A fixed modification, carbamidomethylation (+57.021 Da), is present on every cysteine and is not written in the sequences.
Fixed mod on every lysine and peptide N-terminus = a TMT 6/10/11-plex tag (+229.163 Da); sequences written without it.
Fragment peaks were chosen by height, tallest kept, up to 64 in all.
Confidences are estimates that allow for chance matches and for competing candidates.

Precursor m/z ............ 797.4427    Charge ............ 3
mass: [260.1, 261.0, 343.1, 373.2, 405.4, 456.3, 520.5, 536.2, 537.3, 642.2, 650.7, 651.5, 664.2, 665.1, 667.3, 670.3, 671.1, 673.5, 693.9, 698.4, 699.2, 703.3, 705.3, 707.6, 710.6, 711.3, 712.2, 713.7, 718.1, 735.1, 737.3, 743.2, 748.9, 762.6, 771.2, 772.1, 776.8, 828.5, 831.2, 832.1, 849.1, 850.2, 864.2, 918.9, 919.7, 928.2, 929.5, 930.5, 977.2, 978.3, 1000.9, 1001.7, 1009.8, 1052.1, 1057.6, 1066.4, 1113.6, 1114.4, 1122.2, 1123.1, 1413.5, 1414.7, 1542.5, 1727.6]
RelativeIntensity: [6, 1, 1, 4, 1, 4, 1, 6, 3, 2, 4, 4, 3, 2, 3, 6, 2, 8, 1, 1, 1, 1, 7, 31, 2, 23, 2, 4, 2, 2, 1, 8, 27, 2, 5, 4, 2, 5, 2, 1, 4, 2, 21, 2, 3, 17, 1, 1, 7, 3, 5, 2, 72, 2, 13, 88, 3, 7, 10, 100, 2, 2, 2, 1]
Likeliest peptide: IITITGTQDQIQNAQYLLQ - fairly confident
PTMs: only the fixed ones | Formula: C103[13C]4H177N26[15N]O34 | Share of listed intensity explained: 67% | Protein match: Heterogeneous nuclear ribonucleoprotein K (Hnrnpk, P61979) | Position in protein: 434-452 | Protein's organism: Mus musculus | Precursor neutral mass: 2389.306 Da
Identified fragments: 260.1 -> y2+ | 373.2 -> y3+ | 536.2 -> y4+ | 664.2 -> y5+ | 456.3 -> b2+ | 670.3 -> b4+ | 1057.6 -> b8+ | 650.7 -> b10++ | 707.6 -> b11++ | 864.2 -> b14++ | 928.2 -> b15++ | 1009.8 -> b16++ | 1066.4 -> b17++ | 1123.1 -> b18++ | 1113.6 -> b18-H2O++ | 671.1 -> b4+ 13C

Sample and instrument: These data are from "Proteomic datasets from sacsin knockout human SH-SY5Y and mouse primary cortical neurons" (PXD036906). Species: Mus musculus. The proteins were cleaved with trypsin. Note that fragmentation was by CID. Low-resolution MS/MS; allow 0.5 m/z on fragment masses.